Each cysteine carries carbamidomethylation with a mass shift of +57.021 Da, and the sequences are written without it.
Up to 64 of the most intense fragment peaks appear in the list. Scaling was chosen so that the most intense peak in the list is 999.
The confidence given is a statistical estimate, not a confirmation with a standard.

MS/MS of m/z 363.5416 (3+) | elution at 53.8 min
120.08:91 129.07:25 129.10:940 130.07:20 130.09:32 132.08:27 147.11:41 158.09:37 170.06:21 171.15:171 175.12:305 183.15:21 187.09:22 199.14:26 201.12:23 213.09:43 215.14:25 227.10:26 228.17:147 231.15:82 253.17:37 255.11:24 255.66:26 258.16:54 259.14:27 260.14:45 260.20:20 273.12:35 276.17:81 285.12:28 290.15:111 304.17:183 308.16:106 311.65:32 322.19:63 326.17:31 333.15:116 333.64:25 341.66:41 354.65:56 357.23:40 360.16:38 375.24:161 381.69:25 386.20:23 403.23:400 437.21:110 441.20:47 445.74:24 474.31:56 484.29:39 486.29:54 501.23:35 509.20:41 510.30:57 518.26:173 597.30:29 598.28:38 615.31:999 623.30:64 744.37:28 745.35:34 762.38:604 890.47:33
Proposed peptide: VVKFPDLDR
Match confidence: very strong
Alternative assignments: none close
Error: +0.3 ppm
Protein's organism: Homo sapiens
Residues the ladder does not order: none
Ions assigned: 175.12 is y1, 290.15 is y2, 403.23 is y3, 518.26 is y4, 615.31 is y5, 308.16 is y5++, 762.38 is y6, 381.69 is y6++, 890.47 is y7, 445.74 is y7++, 199.14 is b2, 474.31 is b4, 158.09 is y1-NH3, 273.12 is y2-NH3, 386.20 is y3-NH3, 501.23 is y4-NH3, 597.30 is y5-H2O, 598.28 is y5-NH3, 744.37 is y6-H2O, 745.35 is y6-NH3, 171.15 is a2, 213.09 is internal PD, 228.17 is internal VK, 276.17 is internal KF, 326.17 is internal PDL, 360.16 is internal FPD, 375.24 is internal VKF, 441.20 is internal PDLD, 120.08 is immonium F

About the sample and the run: Species: Homo sapiens. Conditions of this sample: clinical group: histologically normal; time: fetal; material: liver; extract: basic reversed-phase peptide fractionation; method: basic reversed-phase fractionation, LTQ Orbitrap Elite; fraction: 20. The protein sample was treated with trypsin for digestion. Fragmentation | HCD.